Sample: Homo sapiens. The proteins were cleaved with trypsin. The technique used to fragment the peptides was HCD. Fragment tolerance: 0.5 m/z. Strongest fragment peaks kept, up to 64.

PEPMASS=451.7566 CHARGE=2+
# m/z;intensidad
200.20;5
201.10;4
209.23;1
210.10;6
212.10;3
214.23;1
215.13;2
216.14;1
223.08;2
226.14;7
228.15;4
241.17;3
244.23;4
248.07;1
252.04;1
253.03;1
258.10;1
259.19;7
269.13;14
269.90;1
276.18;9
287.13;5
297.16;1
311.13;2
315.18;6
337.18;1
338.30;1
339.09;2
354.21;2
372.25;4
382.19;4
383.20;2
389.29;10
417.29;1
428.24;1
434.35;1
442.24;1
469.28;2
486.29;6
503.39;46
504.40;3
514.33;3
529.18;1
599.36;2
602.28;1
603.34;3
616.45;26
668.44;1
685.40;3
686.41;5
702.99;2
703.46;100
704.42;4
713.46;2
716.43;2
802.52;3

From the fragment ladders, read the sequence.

With m/z 451.7566 and charge 2+, the precursor has a neutral mass of 901.499 Da.

From a start of water plus a proton (19.018), the y ions read from the C-terminal end:
y2 276.18: +257.16 = possibly A + W, or C(+57.02) + P, or E + K/Q, or R + T (order not shown)
y3 389.29: +113.11 = L/I
y4 503.39: +114.10 = N
y5 616.45: +113.06 = L/I
y6 703.46: +87.01 = S
y7 802.52: +99.06 = V
How far from the last y ion to MH+? 99.99 = a gap of unknown composition

The b-ion series, read from the N-terminus, with a start of 1.007 (one proton):
b2 200.20: +199.19 = possibly A + K/Q (order not shown)
b3 287.13: +86.93 = S
b5 514.33: +227.20 = possibly A + R, or K/Q + V, or L/I + N (order not shown)
Final b -> MH+ less water: 370.17 = a gap of unknown composition

These steps get as far as [gap 99.99]VSLNL[gap 257.16], leaving the gaps open. L stands for leucine or isoleucine, which have the same mass.

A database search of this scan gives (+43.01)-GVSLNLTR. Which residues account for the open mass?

(+43.01)-G weighs 100.027, for the gap of 99.99.
TR weighs 257.149, for the gap of 257.16.
Calculated mass 901.498 Da; observed 901.499 Da.

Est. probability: 85%
Fragment matches: 200.20 is b2 | 269.13 is b3-H2O | 276.18 is y2 | 287.13 is b3 | 382.19 is b4-H2O | 389.29 is y3 | 503.39 is y4 | 504.40 is y4 M+1 | 514.33 is b5 | 616.45 is y5 | 685.40 is y6-H2O | 686.41 is y6-NH3 | 703.46 is y6 | 704.42 is y6 M+1 | 802.52 is y7